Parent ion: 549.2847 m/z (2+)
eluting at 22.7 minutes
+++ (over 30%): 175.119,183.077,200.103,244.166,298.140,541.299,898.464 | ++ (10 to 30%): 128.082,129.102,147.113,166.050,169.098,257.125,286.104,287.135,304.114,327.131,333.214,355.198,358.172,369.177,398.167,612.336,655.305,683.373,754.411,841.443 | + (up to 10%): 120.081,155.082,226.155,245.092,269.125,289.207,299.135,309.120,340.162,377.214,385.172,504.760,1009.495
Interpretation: AQGSAAAPAEPK
Match probability: 99%
Alternatives: none found
Mass error: +3.2 ppm
Bond coverage: 8 of 11
Species: Homo sapiens
Observed mass: 1096.555 Da
Fragment assignments: 129.102: y1-H2O; 147.113: y1; 169.098: int(AP); 183.077: b2-NH3; 200.103: b2; 226.155: y2-H2O; 244.166: y2; 257.125: b3; 287.135: int(GSAA); 298.140: int(PAE); 327.131: b4-NH3; 355.198: y3-H2O; 369.177: int(APAE); 398.167: b5-NH3; 504.760: y11-H2O^2+; 541.299: y5; 612.336: y6; 683.373: y7; 754.411: y8; 841.443: y9; 898.464: y10; 1009.495: y11-NH3

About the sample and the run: The sample under study is from Homo sapiens. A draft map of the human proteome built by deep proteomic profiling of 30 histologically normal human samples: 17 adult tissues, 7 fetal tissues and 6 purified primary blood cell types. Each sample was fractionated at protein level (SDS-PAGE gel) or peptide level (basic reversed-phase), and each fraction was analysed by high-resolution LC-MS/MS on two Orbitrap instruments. Recorded for this sample: clinical group: histologically normal; time: fetal; material: placenta; extract: basic reversed-phase peptide fractionation; method: basic reversed-phase fractionation, LTQ Orbitrap Elite; fraction: 17. Fragmentation by HCD.